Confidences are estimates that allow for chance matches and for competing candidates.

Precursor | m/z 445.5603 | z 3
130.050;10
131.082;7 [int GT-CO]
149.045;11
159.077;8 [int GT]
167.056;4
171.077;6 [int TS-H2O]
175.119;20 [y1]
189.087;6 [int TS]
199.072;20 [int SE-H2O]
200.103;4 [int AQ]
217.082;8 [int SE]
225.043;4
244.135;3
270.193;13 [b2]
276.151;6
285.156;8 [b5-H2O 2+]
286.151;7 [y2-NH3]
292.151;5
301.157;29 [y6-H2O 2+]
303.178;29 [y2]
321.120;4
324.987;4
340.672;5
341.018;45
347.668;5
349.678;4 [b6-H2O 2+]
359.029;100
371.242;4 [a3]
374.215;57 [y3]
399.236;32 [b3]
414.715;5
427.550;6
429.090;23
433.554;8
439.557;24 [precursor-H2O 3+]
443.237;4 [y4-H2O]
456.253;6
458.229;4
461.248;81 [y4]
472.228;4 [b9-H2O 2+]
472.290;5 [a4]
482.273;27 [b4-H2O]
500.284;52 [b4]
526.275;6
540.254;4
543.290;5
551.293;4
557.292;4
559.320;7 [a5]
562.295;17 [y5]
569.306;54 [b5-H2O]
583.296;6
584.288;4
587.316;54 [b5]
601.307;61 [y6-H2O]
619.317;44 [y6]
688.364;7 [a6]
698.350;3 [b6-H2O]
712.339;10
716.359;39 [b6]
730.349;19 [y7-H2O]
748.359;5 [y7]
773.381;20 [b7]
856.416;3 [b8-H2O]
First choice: RLETSEGTSAQR
P(correct): 0.99
Next best: none
Elemental formula: C52H91N19O22; Monoisotopic mass: 1333.6586 Da; Precursor mass error: +0.3 ppm; Backbone bonds with an ion: 10 of 11; Protein: Tubulinyl-Tyr carboxypeptidase 1 (VASH1, Q7L8A9); Measured neutral mass: 1333.659 Da; Order not fixed by the main ion series: R1-L2

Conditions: The sample was obtained from Homo sapiens. Digestion protease: trypsin. Fragmentation technique: HCD.